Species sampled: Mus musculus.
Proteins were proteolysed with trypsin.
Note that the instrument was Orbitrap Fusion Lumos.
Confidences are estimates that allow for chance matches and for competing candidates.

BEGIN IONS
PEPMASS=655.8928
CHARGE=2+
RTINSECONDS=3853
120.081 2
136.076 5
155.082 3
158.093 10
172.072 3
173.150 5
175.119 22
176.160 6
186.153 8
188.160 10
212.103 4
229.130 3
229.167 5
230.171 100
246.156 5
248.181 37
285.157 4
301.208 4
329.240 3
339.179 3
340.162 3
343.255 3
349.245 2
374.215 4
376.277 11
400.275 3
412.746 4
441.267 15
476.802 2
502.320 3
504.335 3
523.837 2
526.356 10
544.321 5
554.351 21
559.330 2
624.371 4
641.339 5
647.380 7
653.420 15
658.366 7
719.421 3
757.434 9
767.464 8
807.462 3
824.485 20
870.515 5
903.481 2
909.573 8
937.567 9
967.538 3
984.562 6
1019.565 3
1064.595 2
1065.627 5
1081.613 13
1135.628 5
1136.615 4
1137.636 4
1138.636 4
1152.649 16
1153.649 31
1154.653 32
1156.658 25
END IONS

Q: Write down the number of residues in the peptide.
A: 10 residues long.

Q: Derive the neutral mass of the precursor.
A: Neutral mass = 2 × (m/z − 1.00728) = 1309.771 Da.

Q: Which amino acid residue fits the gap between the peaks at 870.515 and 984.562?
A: Delta = 114.047; match: asparagine (N) (residue mass 114.043).

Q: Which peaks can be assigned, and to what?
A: 175.119 y1 +R | 246.156 y2 +A | 374.215 y3 +Q | 544.321 y5 +GL | 658.366 y6 +N | 757.434 y7 +V | 870.515 y8 +L | 984.562 y9 +N | 441.267 b2 +(+229.16)-PN | 554.351 b3 +L | 653.420 b4 +V | 767.464 b5 +N | 824.485 b6 +G | 937.567 b7 +L | 1065.627 b8 +Q | 158.093 y1-NH3 | 229.130 y2-NH3 | 641.339 y6-NH3 | 967.538 y9-NH3 | 807.462 b6-NH3 | 526.356 a3 | 909.573 a7 | 647.380 p-NH3++ | 285.157 int NGL | 230.171 cleaved tag

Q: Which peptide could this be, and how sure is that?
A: (+229.16)-PNLVNGLQAR
Assignment confidence: 99%
Not ruled out: none close

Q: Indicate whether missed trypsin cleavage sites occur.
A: Missed cleavages: none.

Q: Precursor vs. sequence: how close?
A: m/z (calc) = 655.8907; error = +3.1 ppm.

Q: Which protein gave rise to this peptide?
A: Ergosterol biosynthetic protein 28 homolog (Erg28, Q9ERY9), residues 42 to 51.

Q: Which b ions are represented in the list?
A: b2, b3, b4, b5, b6, b7 and b8.